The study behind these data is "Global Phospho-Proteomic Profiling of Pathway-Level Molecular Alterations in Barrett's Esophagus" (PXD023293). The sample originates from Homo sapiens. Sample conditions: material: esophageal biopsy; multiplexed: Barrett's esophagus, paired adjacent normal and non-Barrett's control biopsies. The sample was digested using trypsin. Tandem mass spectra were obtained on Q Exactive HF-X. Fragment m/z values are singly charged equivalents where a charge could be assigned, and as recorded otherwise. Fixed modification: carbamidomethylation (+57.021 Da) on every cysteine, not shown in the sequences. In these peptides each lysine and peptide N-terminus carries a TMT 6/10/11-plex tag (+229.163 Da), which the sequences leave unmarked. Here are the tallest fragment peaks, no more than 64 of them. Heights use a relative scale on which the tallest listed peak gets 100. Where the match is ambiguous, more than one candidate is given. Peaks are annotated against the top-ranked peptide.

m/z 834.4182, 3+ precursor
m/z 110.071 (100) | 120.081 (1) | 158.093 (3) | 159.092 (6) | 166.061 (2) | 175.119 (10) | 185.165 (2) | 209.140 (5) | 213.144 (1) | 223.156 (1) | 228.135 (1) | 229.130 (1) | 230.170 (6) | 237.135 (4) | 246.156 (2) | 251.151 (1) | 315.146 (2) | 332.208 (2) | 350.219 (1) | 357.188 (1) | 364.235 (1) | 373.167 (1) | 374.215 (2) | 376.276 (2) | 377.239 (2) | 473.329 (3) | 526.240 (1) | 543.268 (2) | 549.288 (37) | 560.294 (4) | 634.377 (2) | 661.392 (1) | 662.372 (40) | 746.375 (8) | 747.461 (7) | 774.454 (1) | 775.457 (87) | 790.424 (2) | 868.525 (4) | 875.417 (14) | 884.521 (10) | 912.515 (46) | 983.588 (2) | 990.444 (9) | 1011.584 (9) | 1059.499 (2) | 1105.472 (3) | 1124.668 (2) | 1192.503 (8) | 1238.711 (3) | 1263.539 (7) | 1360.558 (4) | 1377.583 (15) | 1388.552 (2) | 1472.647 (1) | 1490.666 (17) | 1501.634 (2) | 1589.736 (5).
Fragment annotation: y1 +R = 175.119 | y2 +A = 246.156 | y3 +Q = 374.215 | y4 +W = 560.294 | y5 +W = 746.375 | y6 +E = 875.417 | y7 +D = 990.444 | y8 +D = 1105.472 | y9 +S = 1192.503 | y10 +A = 1263.539 | y11 +N = 1377.583 | y12 +I = 1490.666 | y13 +V = 1589.736 | b1 +F = 377.239 | b3 +GD = 549.288 | b4 +I = 662.372 | b5 +L = 775.457 | b6 +H = 912.515 | b7 +V = 1011.584 | b8 +I = 1124.668 | b9 +N = 1238.711 | y1-NH3 = 158.093 | y2-NH3 = 229.130 | y3-NH3 = 357.188 | y4-NH3 = 543.268 | y11-NH3 = 1360.558 | y12-H2O = 1472.647 | a4 = 634.377 | a5 = 747.461 | a6 = 884.521 | a7 = 983.588 | HV-CO internal = 209.140 | LH-CO internal = 223.156 | IN internal = 228.135 | HV internal = 237.135 | LH internal = 251.151 | WQ internal = 315.146 | LHV internal = 350.219 | ILH internal = 364.235 | WW internal = 373.167 | H immonium = 110.071 | F immonium = 120.081 | W immonium = 159.092 | cleaved tag = 230.170
Match: FGDILHVINASDDEWWQAR (secure)
Mods: only the fixed ones
Calculated mass: 2500.2338 Da
Bonds covered: 17 of 18
Protein match: Disks large homolog 1 (DLG1, Q12959)
Position in protein: 609-627
Protein's organism: Homo sapiens
Measured neutral mass: 2500.233 Da
Residues the ladder does not order: G2-D3